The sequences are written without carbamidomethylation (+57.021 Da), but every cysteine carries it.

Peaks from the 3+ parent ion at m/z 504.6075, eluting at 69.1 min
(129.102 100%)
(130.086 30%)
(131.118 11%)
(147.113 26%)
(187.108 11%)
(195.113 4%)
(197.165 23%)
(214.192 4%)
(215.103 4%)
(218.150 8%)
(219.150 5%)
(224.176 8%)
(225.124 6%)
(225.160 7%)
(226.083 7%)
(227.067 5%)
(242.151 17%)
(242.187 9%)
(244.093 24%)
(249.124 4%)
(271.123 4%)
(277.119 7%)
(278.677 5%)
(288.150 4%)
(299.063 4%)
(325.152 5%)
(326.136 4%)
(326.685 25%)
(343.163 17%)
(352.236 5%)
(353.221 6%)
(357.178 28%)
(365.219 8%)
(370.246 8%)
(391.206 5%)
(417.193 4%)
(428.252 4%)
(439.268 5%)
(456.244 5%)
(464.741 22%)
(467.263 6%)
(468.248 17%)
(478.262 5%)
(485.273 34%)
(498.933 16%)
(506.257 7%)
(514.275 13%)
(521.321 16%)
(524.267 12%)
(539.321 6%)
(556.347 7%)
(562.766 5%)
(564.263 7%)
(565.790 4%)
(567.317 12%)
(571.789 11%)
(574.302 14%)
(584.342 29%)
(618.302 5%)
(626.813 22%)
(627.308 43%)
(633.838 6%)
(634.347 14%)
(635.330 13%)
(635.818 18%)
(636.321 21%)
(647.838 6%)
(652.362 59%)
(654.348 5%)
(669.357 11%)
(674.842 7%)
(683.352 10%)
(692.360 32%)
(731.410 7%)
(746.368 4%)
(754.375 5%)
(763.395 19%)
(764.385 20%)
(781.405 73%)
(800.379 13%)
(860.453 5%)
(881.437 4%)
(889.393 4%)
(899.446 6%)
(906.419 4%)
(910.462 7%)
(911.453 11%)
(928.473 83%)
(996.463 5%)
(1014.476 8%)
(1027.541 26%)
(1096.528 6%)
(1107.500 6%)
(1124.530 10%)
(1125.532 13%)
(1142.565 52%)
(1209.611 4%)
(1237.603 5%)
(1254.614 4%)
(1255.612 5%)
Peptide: KLQDVFEMRFAK (almost certain, 99%)
Formula: C69H110N18O18S
Calculated mass: 1510.7966 Da
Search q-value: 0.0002
Measured neutral mass: 1510.801 Da
Residues whose order the peaks leave open: none
Fragment matches:
129.102 y(1)-H2O
928.473 y(7)
781.405 y(6)
652.362 y(5)
1142.565 y(9)
627.308 y(10)-NH3^2
485.273 b(4)
692.360 y(11)^2
130.086 y(1)-NH3
584.342 b(5)
357.178 int LQD
1027.541 y(8)
147.113 y(1)
326.685 y(5)^2
244.093 int QD
464.741 y(7)^2
626.813 y(10)-H2O^2
636.321 y(10)^2+i
764.385 y(6)-NH3
763.395 y(6)-H2O
635.818 y(10)^2
242.151 int LQ
343.163 int QDV
468.248 b(4)-NH3
498.933 prec-NH3^3
521.321 y(4)
574.302 b(9)^2
514.275 y(8)^2
635.330 y(5)-NH3
567.317 b(5)-NH3
911.453 y(7)-NH3
571.789 y(9)^2
187.108 int DV-CO
683.352 b(11)^2
242.187 b(2)
370.246 b(3)
224.176 b(2)-H2O
218.150 y(2)
365.219 y(3)
674.842 b(11)-NH3^2
564.263 int FEMR
506.257 int MRFA
731.410 b(6)
556.347 a(5)
225.160 b(2)-NH3
277.119 int FE
910.462 y(7)-H2O
467.263 b(4)-H2O
353.221 b(3)-NH3
647.838 b(10)^2
860.453 b(7)
391.206 y(6)^2
456.244 int LQDV
352.236 b(3)-H2O
214.192 a(2)
249.124 int FE-CO
417.193 int EMR
288.150 int MR
215.103 int DV
565.790 b(9)-NH3^2

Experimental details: Sample species: Homo sapiens. Experimental condition: strain: HEK293T; material: Myc-BRD4 immunoprecipitate gel band; genotype: overexpression of Myc-BRD4. Digested with trypsin. Instrument: Orbitrap Fusion Lumos, HCD.